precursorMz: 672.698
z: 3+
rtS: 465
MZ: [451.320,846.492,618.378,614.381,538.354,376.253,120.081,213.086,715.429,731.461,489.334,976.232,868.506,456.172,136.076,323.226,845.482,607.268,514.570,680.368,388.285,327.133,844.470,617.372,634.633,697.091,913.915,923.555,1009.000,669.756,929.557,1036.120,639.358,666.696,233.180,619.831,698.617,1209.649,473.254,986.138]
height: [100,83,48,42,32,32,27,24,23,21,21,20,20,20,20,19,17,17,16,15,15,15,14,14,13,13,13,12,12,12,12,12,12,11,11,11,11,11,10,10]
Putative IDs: {"[+304.2071]-ALELDPDNETYK[+304.2071]": 0.99}
Formula: C77[13C]14H144N16[15N]4O30
Theoretical neutral mass: 2015.0708 Da
Explained intensity: 53%
Bond coverage: 9 of 11
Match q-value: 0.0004
Organism: Homo sapiens
Order not fixed by the main ion series: P6-N8
Labelled peaks:
451.320,y(1)
614.381,y(2)
715.429,y(3)
844.470,y(4)
376.253,b(1)
489.334,b(2)
618.378,b(3)
731.461,b(4)
846.492,b(5)
666.696,p-H2O^3+
213.086,DP internal
456.172,PDNE internal
136.076,immonium Y

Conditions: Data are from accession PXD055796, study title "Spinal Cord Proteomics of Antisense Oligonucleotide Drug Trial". Sample origin: Homo sapiens. Experimental condition: run type: fraction series; material: spinal cord tissue; extract: high-pH reversed-phase peptide fraction; fraction: 60. Peptides were produced with trypsin as the protease. MS instrument: Orbitrap Astral | fragmentation: HCD.